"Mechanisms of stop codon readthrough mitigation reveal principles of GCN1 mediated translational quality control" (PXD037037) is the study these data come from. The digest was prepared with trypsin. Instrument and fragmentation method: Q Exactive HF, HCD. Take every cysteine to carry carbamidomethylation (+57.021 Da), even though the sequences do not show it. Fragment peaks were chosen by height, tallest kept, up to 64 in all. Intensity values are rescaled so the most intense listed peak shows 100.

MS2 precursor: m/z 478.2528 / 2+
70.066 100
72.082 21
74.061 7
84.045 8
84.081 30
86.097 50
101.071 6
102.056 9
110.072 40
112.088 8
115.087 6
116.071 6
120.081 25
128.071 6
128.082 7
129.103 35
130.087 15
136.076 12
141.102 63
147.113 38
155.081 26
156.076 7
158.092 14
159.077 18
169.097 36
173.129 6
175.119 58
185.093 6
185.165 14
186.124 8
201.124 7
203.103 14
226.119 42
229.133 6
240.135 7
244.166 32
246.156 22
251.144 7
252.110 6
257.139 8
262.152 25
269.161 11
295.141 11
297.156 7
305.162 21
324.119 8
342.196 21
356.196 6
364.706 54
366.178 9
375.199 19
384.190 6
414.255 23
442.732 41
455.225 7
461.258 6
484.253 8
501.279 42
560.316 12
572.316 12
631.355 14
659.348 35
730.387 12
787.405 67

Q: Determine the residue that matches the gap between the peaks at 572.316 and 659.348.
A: A difference of 87.032 is observed; it matches serine (S), residue mass 87.032.

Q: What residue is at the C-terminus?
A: Arginine, R.

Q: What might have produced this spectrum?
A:
1. APGASAPAASR 99%

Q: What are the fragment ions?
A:
175.119 → y(1)
262.152 → y(2)
501.279 → y(5)
251.144 → y(5)^2
572.316 → y(6)
659.348 → y(7)
730.387 → y(8)
787.405 → y(9)
442.732 → y(10)^2
169.097 → b(2)
226.119 → b(3)
297.156 → b(4)
384.190 → b(5)
455.225 → b(6)
158.092 → y(1)-NH3
484.253 → y(5)-NH3
366.178 → b(5)-H2O
141.102 → a(2)
269.161 → a(4)
356.196 → a(5)
155.081 → int. PG
159.077 → int. AS
240.135 → int. APA
70.066 → Imm-P
112.088 → Imm-R-NH3

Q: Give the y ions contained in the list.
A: y1, y2, y5, y6, y7, y8, y9 and y10.